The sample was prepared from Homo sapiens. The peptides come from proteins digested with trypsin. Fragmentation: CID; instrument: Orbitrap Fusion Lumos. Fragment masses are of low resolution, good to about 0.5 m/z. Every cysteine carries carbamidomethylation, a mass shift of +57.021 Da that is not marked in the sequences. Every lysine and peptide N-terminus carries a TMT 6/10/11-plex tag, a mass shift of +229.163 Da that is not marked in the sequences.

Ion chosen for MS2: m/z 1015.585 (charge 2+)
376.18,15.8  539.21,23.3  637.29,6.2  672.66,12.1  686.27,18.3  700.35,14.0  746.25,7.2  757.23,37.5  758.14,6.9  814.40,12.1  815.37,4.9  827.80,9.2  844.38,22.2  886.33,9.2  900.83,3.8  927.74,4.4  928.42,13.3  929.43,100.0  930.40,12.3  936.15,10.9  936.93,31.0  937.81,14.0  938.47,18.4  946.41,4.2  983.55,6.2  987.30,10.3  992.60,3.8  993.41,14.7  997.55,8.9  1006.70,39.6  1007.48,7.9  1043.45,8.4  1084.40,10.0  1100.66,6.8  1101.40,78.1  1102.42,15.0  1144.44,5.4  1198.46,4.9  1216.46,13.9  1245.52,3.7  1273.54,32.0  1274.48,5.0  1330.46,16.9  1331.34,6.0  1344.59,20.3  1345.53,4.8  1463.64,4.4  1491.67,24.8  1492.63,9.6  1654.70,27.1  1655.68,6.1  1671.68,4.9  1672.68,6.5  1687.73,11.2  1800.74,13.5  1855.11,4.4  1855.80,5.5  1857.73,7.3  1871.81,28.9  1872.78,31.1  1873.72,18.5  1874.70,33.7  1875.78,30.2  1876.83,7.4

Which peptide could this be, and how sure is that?
LKNDNTEAFYK, probability 99%

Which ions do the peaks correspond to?
376.18: y_1
539.21: y_2
637.29: b_7 2+
672.66: b_8 2+
686.27: y_3
700.35: b_2
746.25: b_9 2+
757.23: y_4
758.14: y_4 isotope
814.40: b_3
815.37: b_3 isotope
827.80: b_10 2+
844.38: y_10 2+
886.33: y_5
929.43: b_4
930.40: b_4 isotope
987.30: y_6
1006.70: precursor-H2O 2+
1043.45: b_5
1084.40: y_7-NH3
1101.40: y_7
1102.42: y_7 isotope
1144.44: b_6
1198.46: y_8-H2O
1216.46: y_8
1245.52: a_7
1273.54: b_7
1274.48: b_7 isotope
1330.46: y_9
1331.34: y_9 isotope
1344.59: b_8
1345.53: b_8 isotope
1463.64: a_9
1491.67: b_9
1492.63: b_9 isotope
1654.70: b_10
1655.68: b_10 isotope
1687.73: y_10

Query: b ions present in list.
b2, b3, b4, b5, b6, b7, b8, b9 and b10.

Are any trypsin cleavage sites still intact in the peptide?
1 found, after K2.

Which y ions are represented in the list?
y1, y2, y3, y4, y5, y6, y7, y8, y9 and y10.